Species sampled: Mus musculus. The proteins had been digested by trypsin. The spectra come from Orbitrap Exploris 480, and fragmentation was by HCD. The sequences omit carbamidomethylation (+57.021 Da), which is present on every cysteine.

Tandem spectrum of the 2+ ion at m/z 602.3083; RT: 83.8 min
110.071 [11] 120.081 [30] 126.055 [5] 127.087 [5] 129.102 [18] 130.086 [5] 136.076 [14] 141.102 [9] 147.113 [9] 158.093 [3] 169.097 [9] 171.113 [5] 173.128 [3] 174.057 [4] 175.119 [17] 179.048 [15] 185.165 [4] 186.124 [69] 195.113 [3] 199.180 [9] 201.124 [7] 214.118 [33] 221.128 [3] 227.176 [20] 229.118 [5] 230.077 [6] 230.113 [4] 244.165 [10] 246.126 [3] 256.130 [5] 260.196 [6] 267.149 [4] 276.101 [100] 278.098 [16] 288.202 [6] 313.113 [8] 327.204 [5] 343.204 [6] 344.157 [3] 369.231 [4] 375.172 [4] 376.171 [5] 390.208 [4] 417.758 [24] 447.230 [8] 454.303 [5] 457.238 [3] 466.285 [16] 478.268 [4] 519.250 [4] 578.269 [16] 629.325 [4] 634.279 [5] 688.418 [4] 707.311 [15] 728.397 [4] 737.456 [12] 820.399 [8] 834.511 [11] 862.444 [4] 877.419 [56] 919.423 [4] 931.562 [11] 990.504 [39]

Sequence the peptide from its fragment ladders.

The precursor appears at m/z 602.3083 with charge 2+; its neutral mass is 1202.602 Da.

y series, read from the C-terminus, beginning at water plus a proton (19.018):
y1 175.119: +156.101 = R
y3 390.208: +215.089 = perhaps N + T, or Q + S (order unknown)
y4 447.230: +57.022 = G
y5 578.269: +131.039 = M
y6 707.311: +129.042 = tentatively E
y7 820.399: +113.088 = L/I
y8 877.419: +57.020 = G
y9 990.504: +113.085 = L/I
Subtract the last y ion from the whole peptide (MH+): 213.11 = perhaps G + R, or N + V (order unknown)

The b ladder begins at 1.007 (a proton) and is read from the N-terminus:
b2 214.118: +213.111 = perhaps G + R, or N + V (order unknown)
b3 327.204: +113.086 = L/I

From these steps alone: <gap 213.111>LGL<gap 129.042>MG<gap 215.089>R. Leu and Ile weigh the same, so both are written L.

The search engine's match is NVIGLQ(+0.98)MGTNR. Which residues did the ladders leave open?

213.111 = NV (calculated 213.111)
129.042 = Q(+0.98) (calculated 129.043)
215.089 = TN (calculated 215.091)
Calculated mass 1202.608 Da; observed 1202.602 Da.

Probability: 99%
Labelled peaks: 186.124 -> a2, 877.419 -> y8, 990.504 -> y9, 214.118 -> b2, 175.119 -> y1, 578.269 -> y5, 707.311 -> y6, 820.399 -> y7, 447.230 -> y4, 327.204 -> b3, 390.208 -> y3, 158.093 -> y1-NH3